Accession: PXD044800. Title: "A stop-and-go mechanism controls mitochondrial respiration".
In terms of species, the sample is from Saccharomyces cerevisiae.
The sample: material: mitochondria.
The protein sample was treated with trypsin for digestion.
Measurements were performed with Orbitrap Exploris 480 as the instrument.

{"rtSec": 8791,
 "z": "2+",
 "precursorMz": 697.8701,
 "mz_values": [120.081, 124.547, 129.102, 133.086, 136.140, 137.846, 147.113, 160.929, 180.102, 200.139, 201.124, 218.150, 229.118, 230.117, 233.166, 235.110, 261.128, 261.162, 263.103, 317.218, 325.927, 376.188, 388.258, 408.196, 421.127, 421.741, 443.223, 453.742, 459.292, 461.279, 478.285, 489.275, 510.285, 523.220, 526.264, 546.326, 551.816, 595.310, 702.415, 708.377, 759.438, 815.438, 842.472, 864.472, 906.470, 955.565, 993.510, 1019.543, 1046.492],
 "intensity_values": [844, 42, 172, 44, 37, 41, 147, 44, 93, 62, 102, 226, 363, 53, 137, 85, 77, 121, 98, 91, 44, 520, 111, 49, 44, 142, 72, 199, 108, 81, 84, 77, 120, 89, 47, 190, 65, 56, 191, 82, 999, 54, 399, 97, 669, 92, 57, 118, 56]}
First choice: IDFLM[Oxidation]GGVSAAVAK
Estimated confidence: very high, 99%
Close rivals: none close
Mods: oxidation on M5
Elemental formula: C62H103N15O19S
Monoisotopic mass: 1393.7275 Da
Explained intensity: 87%
Backbone bonds with an ion: 11 of 13
Source protein: ADP,ATP carrier protein 2 (PET9, P18239)
Interpreted peaks: {"147.113": "y1", "218.150": "y2", "317.218": "y3", "388.258": "y4", "459.292": "y5", "546.326": "y6", "702.415": "y8", "759.438": "y9", "906.470": "y10", "453.742": "y10(2+)", "1019.543": "y11", "510.285": "y11(2+)", "229.118": "b2", "376.188": "b3", "489.275": "b4", "129.102": "y1-18", "200.139": "y2-18", "842.472": "y10-64", "421.741": "y10-64(2+)", "955.565": "y11-64", "478.285": "y11-64(2+)", "201.124": "a2", "461.279": "a4", "233.166": "FL-28 internal", "235.110": "DF-28 internal", "261.128": "LM[Oxidation] internal", "261.162": "FL internal", "263.103": "DF internal", "408.196": "FLM[Oxidation] internal", "523.220": "DFLM[Oxidation] internal", "120.081": "imm. F"}